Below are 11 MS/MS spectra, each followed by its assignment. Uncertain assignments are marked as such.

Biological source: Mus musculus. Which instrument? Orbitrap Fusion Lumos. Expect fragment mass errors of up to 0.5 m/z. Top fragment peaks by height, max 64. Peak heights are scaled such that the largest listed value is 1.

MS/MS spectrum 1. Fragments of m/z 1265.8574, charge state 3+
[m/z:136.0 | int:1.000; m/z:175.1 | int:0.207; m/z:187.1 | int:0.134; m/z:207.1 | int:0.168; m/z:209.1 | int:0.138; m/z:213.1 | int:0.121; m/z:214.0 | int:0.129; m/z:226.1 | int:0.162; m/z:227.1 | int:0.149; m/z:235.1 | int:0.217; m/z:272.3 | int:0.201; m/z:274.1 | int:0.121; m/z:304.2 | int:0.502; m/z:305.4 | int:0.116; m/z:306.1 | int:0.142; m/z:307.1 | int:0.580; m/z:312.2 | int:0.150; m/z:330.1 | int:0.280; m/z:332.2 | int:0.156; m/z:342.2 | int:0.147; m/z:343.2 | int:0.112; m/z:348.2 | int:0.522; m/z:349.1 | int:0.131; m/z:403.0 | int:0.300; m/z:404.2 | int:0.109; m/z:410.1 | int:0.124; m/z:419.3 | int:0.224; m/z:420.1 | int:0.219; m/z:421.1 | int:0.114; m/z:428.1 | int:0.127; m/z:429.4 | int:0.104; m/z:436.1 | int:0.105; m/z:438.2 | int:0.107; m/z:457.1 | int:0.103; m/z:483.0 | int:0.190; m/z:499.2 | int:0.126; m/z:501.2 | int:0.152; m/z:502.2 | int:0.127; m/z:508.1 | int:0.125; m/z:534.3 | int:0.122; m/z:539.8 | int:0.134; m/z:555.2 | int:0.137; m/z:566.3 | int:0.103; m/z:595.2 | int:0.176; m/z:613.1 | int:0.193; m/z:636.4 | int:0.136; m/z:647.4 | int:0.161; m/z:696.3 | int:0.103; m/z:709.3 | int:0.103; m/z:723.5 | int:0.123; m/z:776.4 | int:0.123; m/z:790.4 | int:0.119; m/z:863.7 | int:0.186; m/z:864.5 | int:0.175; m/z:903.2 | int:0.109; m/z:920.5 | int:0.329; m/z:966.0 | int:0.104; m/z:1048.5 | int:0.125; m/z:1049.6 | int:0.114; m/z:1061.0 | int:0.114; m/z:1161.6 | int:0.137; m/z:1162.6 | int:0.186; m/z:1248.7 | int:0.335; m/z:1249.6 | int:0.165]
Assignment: unassigned
Precursor neutral mass: 3794.550 Da

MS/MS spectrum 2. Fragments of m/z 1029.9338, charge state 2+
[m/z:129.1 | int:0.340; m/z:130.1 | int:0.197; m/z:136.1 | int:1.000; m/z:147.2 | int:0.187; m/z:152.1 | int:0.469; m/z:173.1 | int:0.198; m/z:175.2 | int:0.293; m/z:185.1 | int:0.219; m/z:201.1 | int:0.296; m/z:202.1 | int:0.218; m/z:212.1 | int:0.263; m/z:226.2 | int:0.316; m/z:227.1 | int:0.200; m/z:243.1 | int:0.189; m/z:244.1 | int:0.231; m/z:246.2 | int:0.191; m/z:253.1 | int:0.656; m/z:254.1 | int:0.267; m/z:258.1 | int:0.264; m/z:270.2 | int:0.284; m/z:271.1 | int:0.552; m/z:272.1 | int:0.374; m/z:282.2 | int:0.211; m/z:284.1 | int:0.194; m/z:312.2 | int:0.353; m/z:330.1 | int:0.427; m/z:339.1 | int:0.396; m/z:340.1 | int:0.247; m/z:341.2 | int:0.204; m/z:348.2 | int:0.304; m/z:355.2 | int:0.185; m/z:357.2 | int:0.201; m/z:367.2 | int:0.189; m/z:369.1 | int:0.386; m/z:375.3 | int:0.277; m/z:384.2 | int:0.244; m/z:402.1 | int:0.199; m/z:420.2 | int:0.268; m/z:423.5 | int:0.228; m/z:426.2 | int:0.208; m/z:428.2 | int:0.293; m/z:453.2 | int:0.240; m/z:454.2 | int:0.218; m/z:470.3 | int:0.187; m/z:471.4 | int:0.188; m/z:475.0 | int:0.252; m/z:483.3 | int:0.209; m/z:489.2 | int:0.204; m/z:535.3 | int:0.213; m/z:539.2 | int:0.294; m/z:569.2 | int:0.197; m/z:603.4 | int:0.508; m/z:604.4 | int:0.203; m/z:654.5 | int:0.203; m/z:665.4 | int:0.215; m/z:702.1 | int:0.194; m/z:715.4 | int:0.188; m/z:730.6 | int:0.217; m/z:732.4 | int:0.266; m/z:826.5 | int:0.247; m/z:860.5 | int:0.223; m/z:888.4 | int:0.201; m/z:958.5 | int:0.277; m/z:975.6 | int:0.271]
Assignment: NSSLS[+79.9663]SLSDIDQENNNNK
Chance of being right: 50%
Next best: NSSLSSLS[+79.9663]DIDQENNNNK, 25%; NSSLSS[+79.9663]LSDIDQENNNNK, 15%; NSS[+79.9663]LSSLSDIDQENNNNK, 5%
Precursor neutral mass: 2057.853 Da
Labelled peaks (top candidate):
| m/z | ion |
|---|---|
| 129.1 | y1-H2O |
| 147.2 | y1 |
| 185.1 | b2-NH3 |
| 244.1 | y2-NH3 |
| 271.1 | b3-H2O |
| 357.2 | y3-H2O |
| 375.3 | y3 |
| 384.2 | b4-H2O |
| 402.1 | b4 |
| 471.4 | b5-H3PO4 or y4-H2O |
| 489.2 | y4 |
| 569.2 | b5 |
| 603.4 | y5 |
| 604.4 | y5 13C |
| 715.4 | y6-NH3 |
| 732.4 | y6 |
| 860.5 | y7 |
| 958.5 | y8-NH3 |
| 975.6 | y8 |

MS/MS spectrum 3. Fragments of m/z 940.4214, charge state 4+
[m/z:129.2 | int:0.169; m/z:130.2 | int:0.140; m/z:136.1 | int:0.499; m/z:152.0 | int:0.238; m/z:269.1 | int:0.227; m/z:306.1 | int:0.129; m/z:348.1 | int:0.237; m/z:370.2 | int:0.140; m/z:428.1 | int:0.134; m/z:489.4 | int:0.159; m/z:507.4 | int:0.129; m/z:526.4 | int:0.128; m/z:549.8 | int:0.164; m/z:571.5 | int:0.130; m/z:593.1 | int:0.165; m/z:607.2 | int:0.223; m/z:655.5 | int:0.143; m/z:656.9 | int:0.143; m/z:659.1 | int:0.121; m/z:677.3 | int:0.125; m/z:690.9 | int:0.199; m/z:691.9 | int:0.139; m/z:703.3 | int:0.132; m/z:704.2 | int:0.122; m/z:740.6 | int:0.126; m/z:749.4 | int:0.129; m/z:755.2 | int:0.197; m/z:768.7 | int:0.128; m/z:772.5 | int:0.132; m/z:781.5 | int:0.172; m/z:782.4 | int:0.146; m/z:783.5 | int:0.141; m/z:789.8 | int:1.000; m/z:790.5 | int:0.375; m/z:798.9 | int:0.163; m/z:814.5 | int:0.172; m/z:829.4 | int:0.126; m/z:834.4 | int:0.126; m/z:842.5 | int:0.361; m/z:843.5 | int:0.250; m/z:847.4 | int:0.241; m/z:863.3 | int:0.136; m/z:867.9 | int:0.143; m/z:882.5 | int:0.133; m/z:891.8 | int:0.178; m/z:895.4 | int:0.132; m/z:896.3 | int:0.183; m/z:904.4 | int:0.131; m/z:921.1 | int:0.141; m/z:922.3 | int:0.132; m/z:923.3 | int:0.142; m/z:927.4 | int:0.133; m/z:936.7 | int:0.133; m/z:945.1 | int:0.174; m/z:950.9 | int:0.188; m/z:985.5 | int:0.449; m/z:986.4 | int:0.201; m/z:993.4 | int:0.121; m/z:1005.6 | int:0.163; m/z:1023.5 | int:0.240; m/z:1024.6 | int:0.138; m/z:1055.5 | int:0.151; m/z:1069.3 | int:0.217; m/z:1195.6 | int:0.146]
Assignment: no reliable match
Precursor neutral mass: 3757.656 Da

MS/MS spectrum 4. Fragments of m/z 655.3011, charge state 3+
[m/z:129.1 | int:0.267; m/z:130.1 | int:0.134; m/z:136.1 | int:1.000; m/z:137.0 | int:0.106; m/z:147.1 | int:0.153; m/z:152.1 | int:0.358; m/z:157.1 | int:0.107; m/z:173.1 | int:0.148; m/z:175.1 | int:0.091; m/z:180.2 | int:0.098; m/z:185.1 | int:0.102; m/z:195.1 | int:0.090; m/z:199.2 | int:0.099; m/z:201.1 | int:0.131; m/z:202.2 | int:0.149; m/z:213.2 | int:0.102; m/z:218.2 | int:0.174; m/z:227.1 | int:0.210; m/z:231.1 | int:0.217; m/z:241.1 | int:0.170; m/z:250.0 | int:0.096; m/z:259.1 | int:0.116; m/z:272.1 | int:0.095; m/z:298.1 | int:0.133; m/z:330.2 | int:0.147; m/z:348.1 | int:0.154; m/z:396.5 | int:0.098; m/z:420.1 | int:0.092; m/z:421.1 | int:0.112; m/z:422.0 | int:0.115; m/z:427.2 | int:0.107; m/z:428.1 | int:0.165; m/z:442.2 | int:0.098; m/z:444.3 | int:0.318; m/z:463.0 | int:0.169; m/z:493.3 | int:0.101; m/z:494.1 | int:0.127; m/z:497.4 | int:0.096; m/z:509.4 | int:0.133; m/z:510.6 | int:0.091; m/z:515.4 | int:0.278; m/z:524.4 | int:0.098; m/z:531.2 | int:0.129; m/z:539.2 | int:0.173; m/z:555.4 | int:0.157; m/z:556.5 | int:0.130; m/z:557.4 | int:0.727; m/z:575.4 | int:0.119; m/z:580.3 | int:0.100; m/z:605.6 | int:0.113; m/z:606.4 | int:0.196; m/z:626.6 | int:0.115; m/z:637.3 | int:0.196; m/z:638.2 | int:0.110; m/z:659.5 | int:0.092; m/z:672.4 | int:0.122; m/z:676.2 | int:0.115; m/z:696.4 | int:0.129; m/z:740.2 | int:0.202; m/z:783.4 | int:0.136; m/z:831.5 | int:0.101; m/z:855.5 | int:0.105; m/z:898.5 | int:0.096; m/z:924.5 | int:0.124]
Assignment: EEEPEAEKS[+79.9663]PVKSPEAK
Chance of being right: 99%
Modifications: phosphorylation on S9 | Theoretical neutral mass: 1962.8823 Da | Mass error: -0.4 ppm | Backbone bonds with an ion: 7 of 16 | Precursor neutral mass: 1962.881 Da
Labelled peaks:
| m/z | ion |
|---|---|
| 129.1 | y1-H2O |
| 147.1 | y1 |
| 218.2 | y2 |
| 231.1 | a2 |
| 241.1 | b2-H2O |
| 259.1 | b2 |
| 330.2 | y3-NH3 or y6++ |
| 444.3 | y4 |
| 531.2 | y5 |
| 555.4 | b9++ |
| 659.5 | y6 |
| 855.5 | y8 |

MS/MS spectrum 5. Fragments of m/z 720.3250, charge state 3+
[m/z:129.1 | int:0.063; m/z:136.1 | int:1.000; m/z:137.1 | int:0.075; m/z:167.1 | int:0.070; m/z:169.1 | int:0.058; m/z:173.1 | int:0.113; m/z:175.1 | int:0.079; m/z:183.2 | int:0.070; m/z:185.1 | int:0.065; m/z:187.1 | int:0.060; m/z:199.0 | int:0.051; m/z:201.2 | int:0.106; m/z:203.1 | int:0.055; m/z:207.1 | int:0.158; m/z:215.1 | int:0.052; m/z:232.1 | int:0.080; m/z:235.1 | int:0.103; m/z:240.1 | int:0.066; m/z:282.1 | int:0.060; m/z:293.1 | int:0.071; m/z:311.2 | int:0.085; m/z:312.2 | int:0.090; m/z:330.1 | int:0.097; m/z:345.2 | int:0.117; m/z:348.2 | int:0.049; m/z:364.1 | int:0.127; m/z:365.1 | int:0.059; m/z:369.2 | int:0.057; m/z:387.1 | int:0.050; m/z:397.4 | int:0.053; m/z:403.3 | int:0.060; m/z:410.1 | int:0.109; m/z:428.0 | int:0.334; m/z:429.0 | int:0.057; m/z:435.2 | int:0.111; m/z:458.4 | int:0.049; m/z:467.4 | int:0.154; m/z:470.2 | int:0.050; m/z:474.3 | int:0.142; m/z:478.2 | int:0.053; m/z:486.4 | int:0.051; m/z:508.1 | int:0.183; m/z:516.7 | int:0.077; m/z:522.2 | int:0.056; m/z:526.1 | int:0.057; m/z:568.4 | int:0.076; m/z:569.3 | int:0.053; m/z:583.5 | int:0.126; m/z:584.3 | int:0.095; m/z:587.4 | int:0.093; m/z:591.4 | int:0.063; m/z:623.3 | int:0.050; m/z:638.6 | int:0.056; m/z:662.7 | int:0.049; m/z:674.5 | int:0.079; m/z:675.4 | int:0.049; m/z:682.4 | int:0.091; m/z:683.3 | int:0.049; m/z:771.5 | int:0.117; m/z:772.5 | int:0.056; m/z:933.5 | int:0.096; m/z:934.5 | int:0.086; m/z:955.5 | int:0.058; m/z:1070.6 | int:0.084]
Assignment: AYEAVSIEQDDS[+79.9663]PSLELGR
Chance of being right: 98%
Modifications: phosphorylation on S12 | Theoretical neutral mass: 2157.9467 Da | Mass error: +3.0 ppm | Backbone bonds with an ion: 11 of 18 | Precursor neutral mass: 2157.953 Da
Labelled peaks:
| m/z | ion |
|---|---|
| 136.1 | immonium Y |
| 173.1 | y3++ |
| 175.1 | y1 |
| 207.1 | a2 |
| 215.1 | y2-NH3 |
| 232.1 | y2 |
| 235.1 | b2 |
| 311.2 | b6++ |
| 345.2 | y3 |
| 364.1 | b3 |
| 435.2 | b4 |
| 474.3 | y4 |
| 478.2 | y9-H3PO4++ |
| 587.4 | y5 |
| 674.5 | y6 |
| 771.5 | y7 |
| 772.5 | y7 13C |
| 1070.6 | y10-H3PO4 |

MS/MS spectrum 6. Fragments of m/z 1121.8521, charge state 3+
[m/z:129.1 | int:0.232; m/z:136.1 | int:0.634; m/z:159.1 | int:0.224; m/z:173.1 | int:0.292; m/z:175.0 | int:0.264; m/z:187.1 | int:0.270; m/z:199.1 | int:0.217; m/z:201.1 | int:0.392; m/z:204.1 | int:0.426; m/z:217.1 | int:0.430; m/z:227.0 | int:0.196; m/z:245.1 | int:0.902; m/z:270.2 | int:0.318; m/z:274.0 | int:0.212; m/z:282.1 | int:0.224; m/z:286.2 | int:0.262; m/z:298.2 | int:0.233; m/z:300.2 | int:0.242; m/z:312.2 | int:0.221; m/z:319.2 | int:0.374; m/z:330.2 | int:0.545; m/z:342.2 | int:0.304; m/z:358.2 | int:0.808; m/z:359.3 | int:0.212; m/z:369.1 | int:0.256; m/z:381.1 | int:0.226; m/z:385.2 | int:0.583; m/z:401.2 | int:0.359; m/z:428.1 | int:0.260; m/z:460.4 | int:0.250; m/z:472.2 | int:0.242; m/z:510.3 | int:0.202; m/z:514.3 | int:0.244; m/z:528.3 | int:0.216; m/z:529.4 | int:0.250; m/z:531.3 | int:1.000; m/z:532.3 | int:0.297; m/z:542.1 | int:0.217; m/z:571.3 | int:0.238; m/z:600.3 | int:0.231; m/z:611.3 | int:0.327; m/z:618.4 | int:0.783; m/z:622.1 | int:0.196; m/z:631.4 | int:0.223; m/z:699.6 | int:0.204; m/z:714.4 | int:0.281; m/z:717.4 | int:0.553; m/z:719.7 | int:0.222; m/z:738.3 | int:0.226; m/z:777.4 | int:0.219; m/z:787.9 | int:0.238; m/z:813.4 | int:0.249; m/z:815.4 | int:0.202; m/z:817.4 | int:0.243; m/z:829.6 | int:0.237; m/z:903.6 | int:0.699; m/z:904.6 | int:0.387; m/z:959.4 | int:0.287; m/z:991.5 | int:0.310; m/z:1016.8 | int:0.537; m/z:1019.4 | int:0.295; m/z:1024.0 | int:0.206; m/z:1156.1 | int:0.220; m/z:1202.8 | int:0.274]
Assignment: unidentified
Precursor neutral mass: 3362.534 Da

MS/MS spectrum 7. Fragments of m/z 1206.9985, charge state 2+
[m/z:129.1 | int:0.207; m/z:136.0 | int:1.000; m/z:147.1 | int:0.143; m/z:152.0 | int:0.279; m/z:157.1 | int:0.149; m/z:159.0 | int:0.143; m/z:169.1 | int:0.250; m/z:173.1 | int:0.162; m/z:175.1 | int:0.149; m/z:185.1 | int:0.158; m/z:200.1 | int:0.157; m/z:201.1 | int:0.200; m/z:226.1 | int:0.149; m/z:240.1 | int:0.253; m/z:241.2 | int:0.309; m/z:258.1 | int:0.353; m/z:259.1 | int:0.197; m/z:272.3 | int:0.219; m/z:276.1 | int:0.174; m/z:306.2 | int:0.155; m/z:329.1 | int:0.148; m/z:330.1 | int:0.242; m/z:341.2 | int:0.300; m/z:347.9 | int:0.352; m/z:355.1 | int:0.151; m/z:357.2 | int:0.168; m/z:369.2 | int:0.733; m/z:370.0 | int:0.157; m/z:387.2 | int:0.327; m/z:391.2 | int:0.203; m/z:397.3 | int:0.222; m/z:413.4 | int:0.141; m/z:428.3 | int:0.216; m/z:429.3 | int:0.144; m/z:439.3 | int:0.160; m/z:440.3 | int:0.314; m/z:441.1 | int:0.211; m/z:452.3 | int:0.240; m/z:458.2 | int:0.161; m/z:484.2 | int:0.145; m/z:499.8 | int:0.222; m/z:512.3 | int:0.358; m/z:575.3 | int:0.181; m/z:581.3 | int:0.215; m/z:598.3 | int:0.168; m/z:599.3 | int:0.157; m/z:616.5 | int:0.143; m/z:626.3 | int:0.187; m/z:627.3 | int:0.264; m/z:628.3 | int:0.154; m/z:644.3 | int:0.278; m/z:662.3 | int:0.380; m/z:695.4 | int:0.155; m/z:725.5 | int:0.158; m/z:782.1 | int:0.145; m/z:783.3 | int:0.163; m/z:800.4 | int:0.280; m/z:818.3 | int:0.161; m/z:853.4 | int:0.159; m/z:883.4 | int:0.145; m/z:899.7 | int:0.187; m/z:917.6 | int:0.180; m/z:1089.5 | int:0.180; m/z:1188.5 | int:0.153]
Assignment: EEQAASPVAEDVGDVGVSS[+79.9663]DDEK
Chance of being right: 80%
Next best: EEQAASPVAEDVGDVGVS[+79.9663]SDDEK, 15%
Precursor neutral mass: 2411.982 Da
Labelled peaks (top candidate):
| m/z | ion |
|---|---|
| 129.1 | y1-H2O |
| 147.1 | y1 |
| 241.2 | b2-H2O |
| 258.1 | y2-H2O |
| 276.1 | y2 |
| 369.2 | b3-H2O |
| 387.2 | b3 |
| 391.2 | y3 |
| 440.3 | b4-H2O |
| 458.2 | b4 |
| 512.3 | b5-NH3 |
| 575.3 | y5-H3PO4 |
| 598.3 | b6-H2O |
| 616.5 | b6 |
| 662.3 | y6-H3PO4 |
| 695.4 | b7-H2O |
| 818.3 | y8-H3PO4 |
| 883.4 | b9 |
| 899.7 | y17++ |
| 917.6 | y9-H3PO4 |
| 1089.5 | y11-H3PO4 |
| 1188.5 | y12-H3PO4 |

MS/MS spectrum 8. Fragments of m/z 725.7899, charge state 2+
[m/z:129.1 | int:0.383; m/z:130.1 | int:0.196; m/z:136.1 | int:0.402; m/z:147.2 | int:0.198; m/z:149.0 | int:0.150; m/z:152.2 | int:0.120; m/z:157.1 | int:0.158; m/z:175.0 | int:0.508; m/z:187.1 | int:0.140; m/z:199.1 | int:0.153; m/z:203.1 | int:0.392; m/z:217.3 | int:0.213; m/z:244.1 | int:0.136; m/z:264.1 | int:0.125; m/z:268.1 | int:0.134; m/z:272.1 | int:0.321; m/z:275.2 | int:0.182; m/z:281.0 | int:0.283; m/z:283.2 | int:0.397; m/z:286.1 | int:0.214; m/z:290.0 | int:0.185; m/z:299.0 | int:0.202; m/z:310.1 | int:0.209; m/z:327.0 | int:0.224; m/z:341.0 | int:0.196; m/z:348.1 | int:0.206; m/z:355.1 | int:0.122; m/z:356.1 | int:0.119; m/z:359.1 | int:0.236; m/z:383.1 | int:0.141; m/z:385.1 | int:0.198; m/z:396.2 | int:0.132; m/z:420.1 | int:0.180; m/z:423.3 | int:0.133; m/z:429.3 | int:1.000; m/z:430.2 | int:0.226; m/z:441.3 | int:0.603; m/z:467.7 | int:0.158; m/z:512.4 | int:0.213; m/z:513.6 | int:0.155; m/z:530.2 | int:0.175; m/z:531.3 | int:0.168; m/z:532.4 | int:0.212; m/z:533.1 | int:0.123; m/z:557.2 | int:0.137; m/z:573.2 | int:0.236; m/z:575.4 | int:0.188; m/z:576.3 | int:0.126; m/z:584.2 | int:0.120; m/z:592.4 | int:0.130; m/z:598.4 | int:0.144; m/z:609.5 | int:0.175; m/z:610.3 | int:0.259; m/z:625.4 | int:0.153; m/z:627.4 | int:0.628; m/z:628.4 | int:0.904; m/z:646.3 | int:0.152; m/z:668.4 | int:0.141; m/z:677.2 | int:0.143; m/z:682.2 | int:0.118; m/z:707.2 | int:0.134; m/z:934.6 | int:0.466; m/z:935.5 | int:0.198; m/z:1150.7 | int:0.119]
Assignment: SDSEGSDYT[+79.9663]PGKK
Chance of being right: 55%
Next best: SDSEGS[+79.9663]DYTPGKK, 40%
Precursor neutral mass: 1449.565 Da
Labelled peaks (top candidate):
| m/z | ion |
|---|---|
| 129.1 | y1-H2O |
| 136.1 | immonium Y |
| 147.2 | y1 |
| 175.0 | a2 |
| 203.1 | b2 |
| 272.1 | b3-H2O |
| 275.2 | y2 |
| 290.0 | b3 |
| 429.3 | y4 |
| 430.2 | y4 13C |
| 512.4 | y5-H3PO4 |
| 592.4 | y5-H2O |
| 610.3 | y5 |
| 934.6 | y9-H3PO4 |
| 935.5 | y9-H3PO4 13C |
| 1150.7 | y11-H3PO4 |

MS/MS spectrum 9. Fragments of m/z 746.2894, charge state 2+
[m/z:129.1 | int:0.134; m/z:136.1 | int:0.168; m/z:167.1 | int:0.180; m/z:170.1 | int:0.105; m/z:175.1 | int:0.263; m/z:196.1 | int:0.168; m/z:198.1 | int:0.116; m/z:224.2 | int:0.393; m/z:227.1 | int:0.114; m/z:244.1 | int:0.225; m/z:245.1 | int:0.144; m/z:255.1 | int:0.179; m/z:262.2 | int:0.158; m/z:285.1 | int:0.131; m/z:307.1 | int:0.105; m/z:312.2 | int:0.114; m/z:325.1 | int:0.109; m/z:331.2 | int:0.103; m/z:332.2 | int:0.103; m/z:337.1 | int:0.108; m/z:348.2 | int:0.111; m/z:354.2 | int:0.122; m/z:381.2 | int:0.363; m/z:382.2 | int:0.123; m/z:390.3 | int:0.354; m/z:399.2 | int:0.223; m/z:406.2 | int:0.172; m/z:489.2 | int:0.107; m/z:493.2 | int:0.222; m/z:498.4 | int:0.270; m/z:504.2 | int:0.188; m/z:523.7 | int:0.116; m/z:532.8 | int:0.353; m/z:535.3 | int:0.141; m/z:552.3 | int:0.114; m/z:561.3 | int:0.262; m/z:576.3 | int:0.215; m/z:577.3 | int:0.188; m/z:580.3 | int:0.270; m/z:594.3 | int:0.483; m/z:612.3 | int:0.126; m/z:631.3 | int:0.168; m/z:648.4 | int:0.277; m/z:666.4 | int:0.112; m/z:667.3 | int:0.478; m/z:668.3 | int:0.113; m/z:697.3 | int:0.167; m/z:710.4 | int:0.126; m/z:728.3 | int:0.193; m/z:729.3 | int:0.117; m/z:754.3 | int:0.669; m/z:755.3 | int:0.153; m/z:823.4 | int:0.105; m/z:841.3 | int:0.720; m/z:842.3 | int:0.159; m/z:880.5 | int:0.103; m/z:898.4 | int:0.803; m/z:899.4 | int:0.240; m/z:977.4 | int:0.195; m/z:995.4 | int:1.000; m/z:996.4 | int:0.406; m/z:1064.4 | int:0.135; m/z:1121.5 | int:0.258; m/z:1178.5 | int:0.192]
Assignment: GGTGGS[+79.9663]PGSSSSSGSSR
Chance of being right: 98%
Modifications: phosphorylation on S6 | Theoretical neutral mass: 1490.5635 Da | Mass error: +0.5 ppm | Backbone bonds with an ion: 10 of 16 | Precursor neutral mass: 1490.564 Da
Labelled peaks:
| m/z | ion |
|---|---|
| 175.1 | y1 |
| 198.1 | b3-H2O |
| 244.1 | y2-H2O |
| 255.1 | b4-H2O |
| 262.2 | y2 |
| 312.2 | b5-H2O |
| 331.2 | y3-H2O |
| 332.2 | y3-NH3 |
| 399.2 | b6-H3PO4 |
| 406.2 | y4 |
| 493.2 | y5 |
| 498.4 | y11++ |
| 532.8 | y12-H3PO4++ |
| 580.3 | y6 |
| 594.3 | b7 |
| 667.3 | y7 |
| 668.3 | y7 13C |
| 697.3 | p-H3PO4++ |
| 754.3 | y8 |
| 755.3 | y8 13C |
| 823.4 | y9-H2O |
| 841.3 | y9 |
| 842.3 | y9 13C |
| 898.4 | y10 |
| 899.4 | y10 13C |
| 977.4 | y11-H2O |
| 995.4 | y11 |
| 996.4 | y11 13C |
| 1064.4 | y12-H3PO4 |
| 1121.5 | y13-H3PO4 |
| 1178.5 | y14-H3PO4 |

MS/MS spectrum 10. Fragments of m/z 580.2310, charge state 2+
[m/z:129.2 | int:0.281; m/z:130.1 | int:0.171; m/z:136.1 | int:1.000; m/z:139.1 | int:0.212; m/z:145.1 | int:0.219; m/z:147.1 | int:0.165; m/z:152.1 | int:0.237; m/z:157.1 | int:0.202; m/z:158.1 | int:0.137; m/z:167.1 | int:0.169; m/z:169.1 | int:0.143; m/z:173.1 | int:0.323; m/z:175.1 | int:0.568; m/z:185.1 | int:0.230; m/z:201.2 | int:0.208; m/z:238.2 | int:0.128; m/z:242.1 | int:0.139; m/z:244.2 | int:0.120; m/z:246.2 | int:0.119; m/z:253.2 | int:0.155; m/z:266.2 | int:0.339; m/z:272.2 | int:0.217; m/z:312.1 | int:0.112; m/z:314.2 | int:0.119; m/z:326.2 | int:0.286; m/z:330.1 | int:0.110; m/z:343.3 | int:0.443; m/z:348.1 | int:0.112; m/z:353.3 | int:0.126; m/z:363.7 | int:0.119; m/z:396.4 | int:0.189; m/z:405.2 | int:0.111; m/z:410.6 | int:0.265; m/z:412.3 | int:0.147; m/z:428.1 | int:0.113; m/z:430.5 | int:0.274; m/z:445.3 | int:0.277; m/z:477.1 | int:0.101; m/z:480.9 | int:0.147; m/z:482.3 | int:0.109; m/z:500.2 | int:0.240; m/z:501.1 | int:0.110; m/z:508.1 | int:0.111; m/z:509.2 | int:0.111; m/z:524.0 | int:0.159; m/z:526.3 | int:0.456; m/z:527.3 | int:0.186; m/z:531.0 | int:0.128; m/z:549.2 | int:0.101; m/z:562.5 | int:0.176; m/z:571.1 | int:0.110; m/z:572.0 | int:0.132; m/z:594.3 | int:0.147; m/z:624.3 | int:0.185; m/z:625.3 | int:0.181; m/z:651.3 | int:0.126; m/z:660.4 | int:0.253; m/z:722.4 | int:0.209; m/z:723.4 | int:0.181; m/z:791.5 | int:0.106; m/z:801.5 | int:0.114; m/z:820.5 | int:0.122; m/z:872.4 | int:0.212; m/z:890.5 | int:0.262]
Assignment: TAS[+79.9663]PVNS[+79.9663]PAR
Chance of being right: 95%
Next best: T[+79.9663]ASPVNS[+79.9663]PAR, 5%
Modifications: phosphorylation on S3 and phosphorylation on S7 | Theoretical neutral mass: 1158.4472 Da | Mass error: +0.2 ppm | Backbone bonds with an ion: 6 of 9 | Precursor neutral mass: 1158.447 Da
Labelled peaks (top candidate):
| m/z | ion |
|---|---|
| 145.1 | a2 |
| 157.1 | y1-H2O |
| 173.1 | b2 |
| 175.1 | y1 |
| 242.1 | b3-H3PO4 |
| 246.2 | y2 |
| 312.1 | a3 |
| 326.2 | y3-NH3 |
| 343.3 | y3 |
| 412.3 | y4-H3PO4 |
| 526.3 | y5-H3PO4 |
| 527.3 | y5-H3PO4 13C |
| 571.1 | p-H2O++ |
| 624.3 | y5 |
| 722.4 | y7-H3PO4 |
| 820.5 | y7 |

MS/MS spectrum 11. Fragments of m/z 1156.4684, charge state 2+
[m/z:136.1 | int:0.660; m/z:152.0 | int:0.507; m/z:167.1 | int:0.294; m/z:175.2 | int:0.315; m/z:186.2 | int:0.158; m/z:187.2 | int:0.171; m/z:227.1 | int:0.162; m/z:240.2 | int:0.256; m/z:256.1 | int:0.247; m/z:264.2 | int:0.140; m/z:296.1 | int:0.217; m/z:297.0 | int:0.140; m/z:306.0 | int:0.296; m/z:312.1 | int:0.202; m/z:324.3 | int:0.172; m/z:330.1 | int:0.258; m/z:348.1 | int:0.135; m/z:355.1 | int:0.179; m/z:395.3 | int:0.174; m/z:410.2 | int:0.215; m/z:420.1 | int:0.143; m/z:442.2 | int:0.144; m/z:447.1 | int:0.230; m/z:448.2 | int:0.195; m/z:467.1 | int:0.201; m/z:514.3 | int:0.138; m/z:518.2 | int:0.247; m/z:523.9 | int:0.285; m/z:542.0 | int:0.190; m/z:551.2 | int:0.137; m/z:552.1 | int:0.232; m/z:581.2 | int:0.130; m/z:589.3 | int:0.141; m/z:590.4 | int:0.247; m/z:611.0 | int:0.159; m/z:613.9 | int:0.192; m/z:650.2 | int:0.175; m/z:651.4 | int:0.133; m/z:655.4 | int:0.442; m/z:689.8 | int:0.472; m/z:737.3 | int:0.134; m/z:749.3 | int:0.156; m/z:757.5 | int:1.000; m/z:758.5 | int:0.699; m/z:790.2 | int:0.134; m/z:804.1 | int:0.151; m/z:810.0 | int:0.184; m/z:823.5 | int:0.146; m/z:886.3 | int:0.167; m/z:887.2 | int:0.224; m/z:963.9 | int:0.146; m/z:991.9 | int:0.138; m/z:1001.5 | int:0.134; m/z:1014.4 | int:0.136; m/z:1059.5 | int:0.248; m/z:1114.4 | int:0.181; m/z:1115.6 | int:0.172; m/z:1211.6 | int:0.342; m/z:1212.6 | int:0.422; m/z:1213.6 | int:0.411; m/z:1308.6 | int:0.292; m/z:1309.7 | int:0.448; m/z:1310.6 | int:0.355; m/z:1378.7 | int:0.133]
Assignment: ASVAS[+79.9663]DPES[+79.9663]PPGGNEPAAASGQR
Chance of being right: 60%
Next best: AS[+79.9663]VASDPES[+79.9663]PPGGNEPAAASGQR, 35%; AS[+79.9663]VAS[+79.9663]DPESPPGGNEPAAASGQR, 5%
Precursor neutral mass: 2310.922 Da
Labelled peaks (top candidate):
| m/z | ion |
|---|---|
| 175.2 | y1 |
| 240.2 | b3-H2O |
| 447.1 | y4 |
| 518.2 | y5 |
| 589.3 | y6 |
| 611.0 | b6 |
| 689.8 | y15-H3PO4++ |
| 757.5 | y8 |
| 886.3 | y9 |
| 1114.4 | y12 |
| 1211.6 | y13 |
| 1308.6 | y14 |